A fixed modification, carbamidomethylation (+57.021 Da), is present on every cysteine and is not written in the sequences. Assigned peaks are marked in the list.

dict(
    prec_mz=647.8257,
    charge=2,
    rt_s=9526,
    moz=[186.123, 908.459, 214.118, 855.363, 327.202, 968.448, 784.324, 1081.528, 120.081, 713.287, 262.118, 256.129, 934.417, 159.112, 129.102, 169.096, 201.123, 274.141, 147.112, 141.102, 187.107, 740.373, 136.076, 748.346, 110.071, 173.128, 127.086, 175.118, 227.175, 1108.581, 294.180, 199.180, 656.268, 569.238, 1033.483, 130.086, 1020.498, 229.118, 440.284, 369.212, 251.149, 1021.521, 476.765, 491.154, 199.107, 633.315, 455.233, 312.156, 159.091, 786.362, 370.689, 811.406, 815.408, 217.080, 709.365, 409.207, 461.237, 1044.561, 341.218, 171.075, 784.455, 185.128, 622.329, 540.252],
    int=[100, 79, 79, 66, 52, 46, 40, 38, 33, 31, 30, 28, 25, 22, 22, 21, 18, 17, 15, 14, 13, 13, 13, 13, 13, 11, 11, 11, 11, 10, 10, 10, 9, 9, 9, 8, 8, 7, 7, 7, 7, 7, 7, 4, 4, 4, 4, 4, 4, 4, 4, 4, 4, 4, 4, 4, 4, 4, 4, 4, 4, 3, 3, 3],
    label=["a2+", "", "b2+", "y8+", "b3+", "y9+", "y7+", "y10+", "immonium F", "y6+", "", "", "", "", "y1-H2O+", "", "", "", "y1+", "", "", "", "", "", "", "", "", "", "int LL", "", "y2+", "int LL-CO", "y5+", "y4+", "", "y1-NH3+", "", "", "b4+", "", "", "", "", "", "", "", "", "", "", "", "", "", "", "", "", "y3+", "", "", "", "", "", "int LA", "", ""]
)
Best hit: NVLLAAGSCDFK
Probability correct: 99%
Modifications: only the fixed ones | Mass error: -1.4 ppm | Share of listed intensity explained: 55% | Measured neutral mass: 1293.637 Da | Residues whose order the peaks leave open: N1-V2

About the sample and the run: The sample derives from Homo sapiens. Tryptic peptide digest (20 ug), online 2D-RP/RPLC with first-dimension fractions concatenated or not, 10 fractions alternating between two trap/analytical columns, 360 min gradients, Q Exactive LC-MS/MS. Conditions of this sample: fraction: 07. Fragmentation by HCD.